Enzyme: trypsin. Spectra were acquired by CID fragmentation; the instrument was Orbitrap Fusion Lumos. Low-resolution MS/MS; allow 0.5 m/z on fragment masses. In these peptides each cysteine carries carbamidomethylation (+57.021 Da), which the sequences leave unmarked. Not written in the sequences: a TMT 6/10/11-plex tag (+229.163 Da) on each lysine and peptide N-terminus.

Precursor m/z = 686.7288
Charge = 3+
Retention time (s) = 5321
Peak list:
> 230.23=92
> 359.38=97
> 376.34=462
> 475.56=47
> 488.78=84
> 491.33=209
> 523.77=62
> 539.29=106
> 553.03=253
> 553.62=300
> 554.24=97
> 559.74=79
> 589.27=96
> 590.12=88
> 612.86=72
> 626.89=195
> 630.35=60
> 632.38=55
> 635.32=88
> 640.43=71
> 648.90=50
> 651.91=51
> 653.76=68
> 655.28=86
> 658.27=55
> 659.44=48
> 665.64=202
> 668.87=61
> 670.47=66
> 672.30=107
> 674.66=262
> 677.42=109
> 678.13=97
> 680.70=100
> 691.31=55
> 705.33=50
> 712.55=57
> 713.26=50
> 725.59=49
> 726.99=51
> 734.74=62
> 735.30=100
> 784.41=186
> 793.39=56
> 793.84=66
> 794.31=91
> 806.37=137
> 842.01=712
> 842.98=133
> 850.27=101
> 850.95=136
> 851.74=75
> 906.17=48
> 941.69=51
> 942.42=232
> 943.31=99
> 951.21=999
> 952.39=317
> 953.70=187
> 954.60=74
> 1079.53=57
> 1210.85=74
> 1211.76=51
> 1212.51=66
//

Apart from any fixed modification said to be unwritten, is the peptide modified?
The answer is no.

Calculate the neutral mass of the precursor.
Taking the proton mass 1.00728 off the m/z and then multiplying by 3 gives 2057.165 Da.

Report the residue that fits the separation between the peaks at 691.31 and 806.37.
The spacing comes out at 115.06. That corresponds to aspartate (D), residue mass 115.03.

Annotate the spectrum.
376.34 is y(1), 491.33 is y(2), 691.31 is y(4), 806.37 is y(5), 953.70 is y(6), 794.31 is y(9)++, 850.95 is y(10)++, 488.78 is b(4)++, 553.62 is b(5)++, 626.89 is b(6)++, 735.30 is b(8)++, 784.41 is b(9)++, 842.01 is b(10)++, 359.38 is b(1) or y(1)-NH3, 954.60 is y(6) isotope

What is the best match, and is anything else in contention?
EIKFEFDTVDK, firm

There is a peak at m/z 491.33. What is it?
The peak at m/z 491.33 belongs to y(2), i.e. the last 2 residues (DK), charge 1+.